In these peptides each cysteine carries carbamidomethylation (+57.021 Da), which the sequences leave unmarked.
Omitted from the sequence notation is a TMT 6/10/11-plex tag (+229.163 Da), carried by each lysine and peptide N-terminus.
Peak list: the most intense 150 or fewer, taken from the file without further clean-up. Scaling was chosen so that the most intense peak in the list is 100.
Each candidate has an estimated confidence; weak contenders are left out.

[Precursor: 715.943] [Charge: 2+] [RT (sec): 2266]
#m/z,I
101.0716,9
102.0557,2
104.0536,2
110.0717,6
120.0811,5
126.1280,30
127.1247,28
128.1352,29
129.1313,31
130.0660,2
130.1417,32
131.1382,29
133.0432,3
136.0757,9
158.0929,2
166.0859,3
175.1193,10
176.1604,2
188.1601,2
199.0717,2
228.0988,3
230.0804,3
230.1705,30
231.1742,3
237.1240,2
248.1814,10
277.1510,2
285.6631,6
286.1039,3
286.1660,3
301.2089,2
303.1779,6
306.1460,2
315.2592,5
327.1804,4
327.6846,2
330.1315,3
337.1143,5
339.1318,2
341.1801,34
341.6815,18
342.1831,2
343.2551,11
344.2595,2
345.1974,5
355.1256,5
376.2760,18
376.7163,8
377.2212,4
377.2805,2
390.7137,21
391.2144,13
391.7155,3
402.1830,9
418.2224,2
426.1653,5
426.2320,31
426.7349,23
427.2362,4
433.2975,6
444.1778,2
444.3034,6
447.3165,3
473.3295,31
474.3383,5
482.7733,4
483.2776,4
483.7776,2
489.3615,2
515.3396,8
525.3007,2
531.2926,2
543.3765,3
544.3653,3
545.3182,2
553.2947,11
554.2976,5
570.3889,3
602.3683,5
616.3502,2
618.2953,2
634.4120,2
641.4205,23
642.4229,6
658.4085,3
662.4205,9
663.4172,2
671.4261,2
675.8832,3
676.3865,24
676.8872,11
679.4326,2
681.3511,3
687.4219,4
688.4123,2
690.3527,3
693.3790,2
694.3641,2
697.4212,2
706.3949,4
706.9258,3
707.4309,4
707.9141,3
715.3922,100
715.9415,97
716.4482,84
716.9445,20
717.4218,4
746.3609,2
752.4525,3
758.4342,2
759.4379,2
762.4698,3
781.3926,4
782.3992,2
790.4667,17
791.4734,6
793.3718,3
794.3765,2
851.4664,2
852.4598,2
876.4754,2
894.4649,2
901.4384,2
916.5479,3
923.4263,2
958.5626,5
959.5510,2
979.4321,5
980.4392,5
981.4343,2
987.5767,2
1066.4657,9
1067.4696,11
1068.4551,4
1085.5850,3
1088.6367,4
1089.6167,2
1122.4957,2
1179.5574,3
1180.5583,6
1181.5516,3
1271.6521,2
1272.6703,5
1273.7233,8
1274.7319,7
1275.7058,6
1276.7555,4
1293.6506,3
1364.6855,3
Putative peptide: LTAFQPAPK
Posterior probability: 99%
Modified residues: only the fixed ones; Elemental formula: C62[13C]8H113N13[15N]2O16; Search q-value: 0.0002; Organism: Rattus norvegicus; Measured neutral mass: 1429.871 Da; Order not shown by the fragments: F4-Q5
Identified fragments: 376.2760 [y1], 473.3295 [y2], 544.3653 [y3], 641.4205 [y4], 916.5479 [y6], 987.5767 [y7], 1088.6367 [y8], 343.2551 [b1], 444.3034 [b2], 515.3396 [b3], 790.4667 [b5], 958.5626 [b7], 752.4525 [y5-NH3], 315.2592 [a1], 762.4698 [a5], 707.4309 [precursor-NH3++], 715.9415 [precursor++], 101.0716 [imm Q], 120.0811 [imm F], 230.1705 [whole tag], 126.1280 [tag reporter], 127.1247 [tag reporter], 128.1352 [tag reporter], 129.1313 [tag reporter], 130.1417 [tag reporter], 131.1382 [tag reporter], 231.1742 [whole tag iso1], 344.2595 [b1 iso1], 377.2805 [y1 iso1], 642.4229 [y4 iso1], 716.4482 [precursor++ iso1], 716.9445 [precursor++ iso2], 791.4734 [b5 iso1]
Probable co-eluting peptide: EGHQVALLSGEMMVEQR, charge 3, m/z 715.03; its peaks: 175.1193 [y1], 303.1779 [y2], 531.2926 [y4], 553.2947 [b3], 681.3511 [b4], 793.3718 [y6], 979.4321 [y8], 1066.4657 [y9], 1179.5574 [y10]

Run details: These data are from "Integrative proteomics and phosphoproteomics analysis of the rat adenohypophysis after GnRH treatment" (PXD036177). The sample originates from Rattus norvegicus. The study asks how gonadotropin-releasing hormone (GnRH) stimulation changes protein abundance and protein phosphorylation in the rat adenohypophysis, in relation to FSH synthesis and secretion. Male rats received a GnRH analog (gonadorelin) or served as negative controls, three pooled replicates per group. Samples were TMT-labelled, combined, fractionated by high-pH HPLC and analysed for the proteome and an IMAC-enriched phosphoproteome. Digest: trypsin. Setup: Q Exactive HF, HCD.